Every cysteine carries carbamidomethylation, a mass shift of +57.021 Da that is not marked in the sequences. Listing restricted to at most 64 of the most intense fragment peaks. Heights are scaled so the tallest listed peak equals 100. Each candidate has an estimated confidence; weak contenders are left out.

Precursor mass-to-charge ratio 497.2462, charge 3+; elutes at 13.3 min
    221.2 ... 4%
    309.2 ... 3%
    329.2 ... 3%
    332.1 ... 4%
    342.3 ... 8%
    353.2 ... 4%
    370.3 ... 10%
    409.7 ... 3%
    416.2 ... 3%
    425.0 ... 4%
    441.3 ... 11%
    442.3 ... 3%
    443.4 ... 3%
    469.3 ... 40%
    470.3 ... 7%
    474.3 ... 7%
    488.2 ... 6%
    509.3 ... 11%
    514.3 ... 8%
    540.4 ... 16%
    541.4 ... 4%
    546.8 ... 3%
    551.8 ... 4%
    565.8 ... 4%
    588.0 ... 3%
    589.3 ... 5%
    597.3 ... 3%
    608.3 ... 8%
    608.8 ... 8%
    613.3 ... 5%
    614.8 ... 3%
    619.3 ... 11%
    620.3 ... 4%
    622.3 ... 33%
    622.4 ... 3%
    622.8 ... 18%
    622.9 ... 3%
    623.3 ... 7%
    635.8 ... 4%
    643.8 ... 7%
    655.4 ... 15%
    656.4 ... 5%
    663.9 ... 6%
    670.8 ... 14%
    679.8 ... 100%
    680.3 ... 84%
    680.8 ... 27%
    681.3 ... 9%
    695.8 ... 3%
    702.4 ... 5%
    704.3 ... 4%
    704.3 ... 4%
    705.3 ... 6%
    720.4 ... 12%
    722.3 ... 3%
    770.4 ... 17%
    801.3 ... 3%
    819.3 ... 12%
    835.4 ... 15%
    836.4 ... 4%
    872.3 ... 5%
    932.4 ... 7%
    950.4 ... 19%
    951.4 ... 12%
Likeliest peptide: VRNVADDTRSEDL (confident)
PTMs: none
Precursor error: -0.1 ppm
Cleavages seen: 10 of 12
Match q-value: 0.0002
Taxon: Homo sapiens
Order not shown by the fragments: R2-N3, S10-E11
Marked peaks: 619.3 (y(5)), 720.4 (y(6)), 835.4 (y(7)), 950.4 (y(8)), 695.8 (y(12)^2), 370.3 (b(3)), 469.3 (b(4)), 540.4 (b(5)), 655.4 (b(6)), 770.4 (b(7)), 514.3 (b(9)^2), 622.3 (b(11)^2), 679.8 (b(12)^2), 702.4 (y(6)-H2O), 932.4 (y(8)-H2O), 608.8 (y(11)-H2O^2), 353.2 (b(3)-NH3), 670.8 (b(12)-H2O^2), 342.3 (a(3)), 441.3 (a(4)), 470.3 (b(4) iso1), 541.4 (b(5) iso1), 620.3 (y(5) iso1), 656.4 (b(6) iso1), 836.4 (y(7) iso1), 951.4 (y(8) iso1)

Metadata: The sample is from Homo sapiens. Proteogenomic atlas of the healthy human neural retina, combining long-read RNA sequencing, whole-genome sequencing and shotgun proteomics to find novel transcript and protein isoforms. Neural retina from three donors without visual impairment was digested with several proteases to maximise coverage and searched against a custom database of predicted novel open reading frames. The sample: material: neural retina; clinical group: healthy (no visual impairment). The protease used was chymotrypsin. Instrument = timsTOF Pro 2. Fragment m/z values are accurate only to about 0.5.